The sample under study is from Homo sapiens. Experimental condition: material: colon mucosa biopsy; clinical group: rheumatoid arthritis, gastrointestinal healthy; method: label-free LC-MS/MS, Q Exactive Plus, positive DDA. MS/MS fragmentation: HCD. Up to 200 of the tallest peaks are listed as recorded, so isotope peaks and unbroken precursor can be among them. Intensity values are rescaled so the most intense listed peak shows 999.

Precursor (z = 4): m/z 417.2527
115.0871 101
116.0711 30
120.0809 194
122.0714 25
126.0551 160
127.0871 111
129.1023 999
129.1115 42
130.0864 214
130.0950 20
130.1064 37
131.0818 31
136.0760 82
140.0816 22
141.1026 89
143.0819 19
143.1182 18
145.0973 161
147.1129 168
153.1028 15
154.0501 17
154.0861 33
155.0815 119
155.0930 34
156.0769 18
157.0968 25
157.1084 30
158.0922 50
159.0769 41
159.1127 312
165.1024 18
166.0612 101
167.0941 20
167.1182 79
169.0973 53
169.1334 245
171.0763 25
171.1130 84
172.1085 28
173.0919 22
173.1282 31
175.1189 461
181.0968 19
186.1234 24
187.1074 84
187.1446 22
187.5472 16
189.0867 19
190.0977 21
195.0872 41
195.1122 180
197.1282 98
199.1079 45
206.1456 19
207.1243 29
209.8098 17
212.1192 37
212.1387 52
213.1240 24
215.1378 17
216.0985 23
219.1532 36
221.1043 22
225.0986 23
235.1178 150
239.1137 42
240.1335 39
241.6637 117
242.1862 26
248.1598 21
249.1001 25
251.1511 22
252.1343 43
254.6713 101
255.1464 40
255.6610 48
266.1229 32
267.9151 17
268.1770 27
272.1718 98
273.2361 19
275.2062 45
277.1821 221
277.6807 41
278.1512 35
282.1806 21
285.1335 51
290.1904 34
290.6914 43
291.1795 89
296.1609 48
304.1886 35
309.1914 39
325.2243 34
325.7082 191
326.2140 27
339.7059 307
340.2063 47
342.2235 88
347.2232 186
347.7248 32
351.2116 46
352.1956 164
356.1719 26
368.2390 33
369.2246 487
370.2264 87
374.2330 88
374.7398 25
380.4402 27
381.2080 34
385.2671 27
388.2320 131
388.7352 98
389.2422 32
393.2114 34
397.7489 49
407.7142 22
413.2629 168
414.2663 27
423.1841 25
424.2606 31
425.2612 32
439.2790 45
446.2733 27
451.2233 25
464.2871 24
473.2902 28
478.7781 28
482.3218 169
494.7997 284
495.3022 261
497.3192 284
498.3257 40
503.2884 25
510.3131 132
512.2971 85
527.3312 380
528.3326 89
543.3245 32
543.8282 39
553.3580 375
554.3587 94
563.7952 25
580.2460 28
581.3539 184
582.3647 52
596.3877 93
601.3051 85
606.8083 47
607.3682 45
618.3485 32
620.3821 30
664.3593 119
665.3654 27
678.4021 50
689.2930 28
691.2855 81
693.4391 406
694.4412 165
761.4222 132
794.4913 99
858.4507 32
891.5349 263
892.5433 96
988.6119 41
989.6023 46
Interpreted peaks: 175.1189 = y1; 272.1718 = y2; 369.2246 = y3; 497.3192 = y4; 596.3877 = y5; 693.4391 = y6; 347.2232 = y6 2+; 794.4913 = y7; 397.7489 = y7 2+; 891.5349 = y8; 446.2733 = y8 2+; 494.7997 = y9 2+; 543.3245 = y10 2+; 342.2235 = b3; 439.2790 = b4; 510.3131 = b5; 255.6610 = b5 2+; 581.3539 = b6; 291.1795 = b6 2+; 678.4021 = b7; 339.7059 = b7 2+; 388.2320 = b8 2+; 157.1084 = y1-H2O; 158.0922 = y1-NH3; 255.1464 = y2-NH3; 351.2116 = y3-H2O; 352.1956 = y3-NH3; 268.1770 = b2-NH3; 129.1115 = a1; 482.3218 = a5; 553.3580 = a6; 240.1335 = int. PAA; 278.1512 = int. PPT-H2O; 296.1609 = int. PPT; 325.2243 = int. PVK; 393.2114 = int. PPPT; 340.2063 = b7 2+ M+1; 347.7248 = y6 2+ M+1; 370.2264 = y3 M+1; 388.7352 = b8 2+ M+1; 495.3022 = y9 2+ M+1; 498.3257 = y4 M+1; 543.8282 = y10 2+ M+1; 554.3587 = a6 M+1; 694.4412 = y6 M+1; 892.5433 = y8 M+1
Plausible peptides:
1. RKGPAAPPPTPVKPPR (prob. 99%)
Mods: none
Theoretical neutral mass: 1664.9838 Da
Precursor error: -1.3 ppm
Matched intensity: 42%
Cleavages seen: 13 of 15